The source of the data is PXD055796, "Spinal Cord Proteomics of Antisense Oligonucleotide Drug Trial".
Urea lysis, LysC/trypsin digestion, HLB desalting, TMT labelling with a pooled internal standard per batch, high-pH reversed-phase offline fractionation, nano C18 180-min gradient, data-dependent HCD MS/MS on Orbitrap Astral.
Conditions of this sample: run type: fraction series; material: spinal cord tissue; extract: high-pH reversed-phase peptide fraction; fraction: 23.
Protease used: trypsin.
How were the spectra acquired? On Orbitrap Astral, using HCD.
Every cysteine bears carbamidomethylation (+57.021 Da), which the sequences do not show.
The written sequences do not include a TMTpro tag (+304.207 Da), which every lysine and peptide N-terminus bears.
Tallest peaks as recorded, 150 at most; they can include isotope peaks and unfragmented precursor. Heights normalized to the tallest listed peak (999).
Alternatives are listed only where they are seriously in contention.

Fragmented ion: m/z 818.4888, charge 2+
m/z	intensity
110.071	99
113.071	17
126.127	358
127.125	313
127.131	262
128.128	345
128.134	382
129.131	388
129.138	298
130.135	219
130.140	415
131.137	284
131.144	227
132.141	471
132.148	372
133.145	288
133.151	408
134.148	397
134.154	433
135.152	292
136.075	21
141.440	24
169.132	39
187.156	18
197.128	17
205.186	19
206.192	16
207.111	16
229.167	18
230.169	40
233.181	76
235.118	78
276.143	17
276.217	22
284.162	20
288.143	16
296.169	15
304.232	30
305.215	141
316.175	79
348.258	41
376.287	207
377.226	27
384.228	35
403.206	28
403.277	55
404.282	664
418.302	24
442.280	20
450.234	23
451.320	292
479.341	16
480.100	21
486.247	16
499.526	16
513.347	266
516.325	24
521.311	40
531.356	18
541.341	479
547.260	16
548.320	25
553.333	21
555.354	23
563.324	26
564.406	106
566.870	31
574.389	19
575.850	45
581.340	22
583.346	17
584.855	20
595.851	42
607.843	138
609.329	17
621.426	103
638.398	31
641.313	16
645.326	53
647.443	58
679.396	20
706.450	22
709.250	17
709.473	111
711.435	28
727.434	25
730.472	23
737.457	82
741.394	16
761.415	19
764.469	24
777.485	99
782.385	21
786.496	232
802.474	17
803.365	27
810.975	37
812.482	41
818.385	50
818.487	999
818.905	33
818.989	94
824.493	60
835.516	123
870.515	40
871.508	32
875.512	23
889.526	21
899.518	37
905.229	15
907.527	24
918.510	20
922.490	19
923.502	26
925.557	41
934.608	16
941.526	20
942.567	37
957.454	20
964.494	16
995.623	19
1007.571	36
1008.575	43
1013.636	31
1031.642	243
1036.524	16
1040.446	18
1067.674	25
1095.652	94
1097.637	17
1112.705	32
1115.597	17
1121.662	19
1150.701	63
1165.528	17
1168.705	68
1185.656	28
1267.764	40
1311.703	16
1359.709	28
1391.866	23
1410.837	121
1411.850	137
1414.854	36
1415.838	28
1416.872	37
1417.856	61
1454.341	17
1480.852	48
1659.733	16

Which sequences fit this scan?
VHPVSTM(+15.99)IK
Certainty: 0.99
Alternatives: none close

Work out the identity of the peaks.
[(110.071, "imm H"), (126.127, "reporter ion"), (127.125, "reporter ion"), (127.131, "reporter ion"), (128.128, "reporter ion"), (128.134, "reporter ion"), (129.131, "reporter ion"), (129.138, "reporter ion"), (130.135, "reporter ion"), (130.140, "reporter ion"), (131.137, "reporter ion"), (131.144, "reporter ion"), (132.141, "reporter ion"), (132.148, "reporter ion"), (133.145, "reporter ion"), (133.151, "reporter ion"), (134.148, "reporter ion"), (134.154, "reporter ion"), (135.152, "reporter ion"), (169.132, "int(PV-CO)"), (197.128, "int(PV)"), (235.118, "int(HP)"), (284.162, "int(PVS)"), (305.215, "whole tag"), (376.287, "a1"), (404.282, "b1"), (451.320, "y1"), (513.347, "a2"), (516.325, "y7-CH4SO(2+)"), (541.341, "b2"), (548.320, "y7(2+)"), (564.406, "y2"), (607.843, "y8-H2O(2+)"), (638.398, "b3"), (645.326, "int(PVSTM(+15.99)I)"), (647.443, "y3-CH4SO"), (711.435, "y3"), (737.457, "b4"), (786.496, "precursor-CH4SO(2+)"), (812.482, "y4"), (818.487, "precursor(2+)"), (818.989, "precursor(2+)+i"), (824.493, "b5"), (835.516, "y5-CH4SO"), (899.518, "y5"), (907.527, "b6-H2O"), (925.557, "b6"), (1008.575, "b7-CH4SO"), (1031.642, "y7-CH4SO"), (1095.652, "y7"), (1121.662, "b8-CH4SO"), (1168.705, "y8-CH4SO"), (1185.656, "b8")]

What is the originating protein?
L-lactate dehydrogenase A chain (LDHA, P00338), residues 270 to 278.